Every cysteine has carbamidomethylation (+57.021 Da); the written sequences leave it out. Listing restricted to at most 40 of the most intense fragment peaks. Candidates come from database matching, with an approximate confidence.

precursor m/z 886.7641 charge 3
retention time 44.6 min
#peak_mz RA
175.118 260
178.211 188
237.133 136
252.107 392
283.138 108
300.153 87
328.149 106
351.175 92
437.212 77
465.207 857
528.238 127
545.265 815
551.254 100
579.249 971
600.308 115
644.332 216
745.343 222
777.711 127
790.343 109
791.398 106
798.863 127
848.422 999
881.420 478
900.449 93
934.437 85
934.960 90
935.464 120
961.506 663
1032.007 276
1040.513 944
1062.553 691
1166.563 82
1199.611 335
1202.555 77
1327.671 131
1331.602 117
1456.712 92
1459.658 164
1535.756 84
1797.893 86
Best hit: (ac)-ADVHNPNAPMLEQHTIGFVPASDR (near certain)
PTMs: acetylation on the N-terminus
Formula: C115H176N34O37S
Theoretical neutral mass: 2657.2656 Da
Bonds covered: 15 of 23
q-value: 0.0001
Protein's organism: Mycolicibacterium smegmatis
Stretches of unproven order: A1-V3, P6-N7, P9-L11, P20-D23
Identified fragments:
848.422 y8
579.249 b5
1040.513 y19++
465.207 b4
545.265 y5
1062.553 y10
961.506 y9
252.107 internal HN
1199.611 y11
1032.007 y19-NH3++
175.118 y1
644.332 y6
1459.658 b13
237.133 internal VH
1327.671 y12
798.863 b14++
777.711 y21+++
528.238 y5-NH3
935.464 y17++ isotope
1331.602 b12
600.308 y11++
790.343 b7
283.138 internal PNA
791.398 y7
328.149 b3
551.254 a5
1456.712 y13
351.175 internal VHN
934.960 y17++
300.153 a3
1797.893 y16
934.437 b17++
437.212 a4
1202.555 b11

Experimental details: The biological source of the sample is Mycolicibacterium smegmatis. The protease here was trypsin. For these measurements the instrument was Orbitrap Fusion Lumos and fragmentation was done by HCD.